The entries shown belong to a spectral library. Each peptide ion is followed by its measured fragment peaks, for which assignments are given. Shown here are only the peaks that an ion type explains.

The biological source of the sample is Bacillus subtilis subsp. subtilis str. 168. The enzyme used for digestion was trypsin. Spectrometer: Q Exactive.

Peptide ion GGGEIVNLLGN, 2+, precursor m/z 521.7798
• 102.055,0.140 [immonium E]
• 115.051,0.073 [b2]
• 133.061,0.858 [y1]
• 172.071,0.124 [b3]
• 173.056,1.000 [y2-NH3]
• 190.082,0.652 [y2]
• 273.118,0.149 [a4]
• 301.114,0.350 [b4]
• 303.166,0.253 [y3]
• 327.203,0.305 [internal-IVN]
• 341.217,0.254 [internal-NLL]
Reliability: 99%